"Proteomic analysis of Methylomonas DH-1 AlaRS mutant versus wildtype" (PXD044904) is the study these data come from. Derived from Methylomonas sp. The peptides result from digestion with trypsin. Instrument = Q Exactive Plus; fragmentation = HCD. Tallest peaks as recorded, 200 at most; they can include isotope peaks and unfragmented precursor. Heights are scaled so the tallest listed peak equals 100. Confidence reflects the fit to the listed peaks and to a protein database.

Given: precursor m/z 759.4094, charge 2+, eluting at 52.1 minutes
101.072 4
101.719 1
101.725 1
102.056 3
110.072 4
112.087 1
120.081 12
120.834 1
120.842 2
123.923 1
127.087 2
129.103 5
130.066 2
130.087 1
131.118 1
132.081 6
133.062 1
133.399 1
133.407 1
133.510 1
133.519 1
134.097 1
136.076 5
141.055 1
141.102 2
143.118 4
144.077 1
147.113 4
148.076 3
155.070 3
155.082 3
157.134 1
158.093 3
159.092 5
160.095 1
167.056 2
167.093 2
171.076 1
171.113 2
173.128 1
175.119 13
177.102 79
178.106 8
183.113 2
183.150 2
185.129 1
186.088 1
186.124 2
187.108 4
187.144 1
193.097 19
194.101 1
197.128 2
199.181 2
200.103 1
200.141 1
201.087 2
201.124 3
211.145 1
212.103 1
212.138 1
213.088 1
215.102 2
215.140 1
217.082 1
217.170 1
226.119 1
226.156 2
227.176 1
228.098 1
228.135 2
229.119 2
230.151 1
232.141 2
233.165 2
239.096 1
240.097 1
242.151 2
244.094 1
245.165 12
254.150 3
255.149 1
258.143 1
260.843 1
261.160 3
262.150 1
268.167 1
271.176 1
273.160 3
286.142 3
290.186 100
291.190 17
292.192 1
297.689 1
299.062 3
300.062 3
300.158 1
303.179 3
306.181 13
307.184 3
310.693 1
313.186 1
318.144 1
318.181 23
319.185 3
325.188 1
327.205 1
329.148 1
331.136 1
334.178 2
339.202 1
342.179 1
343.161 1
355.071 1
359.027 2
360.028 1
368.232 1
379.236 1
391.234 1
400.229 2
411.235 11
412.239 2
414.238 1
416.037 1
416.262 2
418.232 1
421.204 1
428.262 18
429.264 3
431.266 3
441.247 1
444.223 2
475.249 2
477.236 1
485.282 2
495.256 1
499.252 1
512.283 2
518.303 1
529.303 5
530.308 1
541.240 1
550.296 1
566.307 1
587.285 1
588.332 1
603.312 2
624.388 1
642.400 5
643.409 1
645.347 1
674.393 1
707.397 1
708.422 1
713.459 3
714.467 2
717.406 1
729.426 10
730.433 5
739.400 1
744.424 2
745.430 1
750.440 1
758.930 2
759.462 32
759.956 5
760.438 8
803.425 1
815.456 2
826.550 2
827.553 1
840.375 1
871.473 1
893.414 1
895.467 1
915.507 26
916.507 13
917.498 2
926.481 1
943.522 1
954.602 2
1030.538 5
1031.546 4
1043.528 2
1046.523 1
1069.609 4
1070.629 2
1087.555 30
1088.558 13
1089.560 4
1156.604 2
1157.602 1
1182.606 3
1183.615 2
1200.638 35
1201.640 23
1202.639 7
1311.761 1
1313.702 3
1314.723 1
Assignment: [Carbamidomethyl]-FILGDWSLTPGVR (0.70)
Fragment annotation:
Imm-R-NH3	112.087
Imm-F	120.081
internal PG-CO	127.087
internal LG-CO	143.118
internal PG	155.082
y1-NH3	158.093
Imm-W	159.092
Imm-W isotope	160.095
internal LG	171.113
internal SL-CO	173.128
y1	175.119
a1	177.102
a1 isotope	178.106
internal SL-H2O	183.113
internal LT-CO	187.144
internal LT-H2O	197.128
internal IL-CO	199.181
internal SL	201.124
internal LT	215.140
internal IL	227.176
internal PGV	254.150
internal LGD	286.142
a2	290.186
a2 isotope	291.190
a2 2nd isotope	292.192
y6-NH3^2+	313.186
b2	318.181
b2 isotope	319.185
y4-NH3	411.235
y4-NH3 isotope	412.239
y4	428.262
y4 isotope	429.264
b3	431.266
y5-NH3	512.283
b5	603.312
y6-H2O	624.388
y6	642.400
y7	729.426
y7 isotope	730.433
y8	915.507
y8 isotope	916.507
y9	1030.538
y9 isotope	1031.546
y10	1087.555
y10 isotope	1088.558
y10 2nd isotope	1089.560
y11	1200.638
y11 isotope	1201.640
y11 2nd isotope	1202.639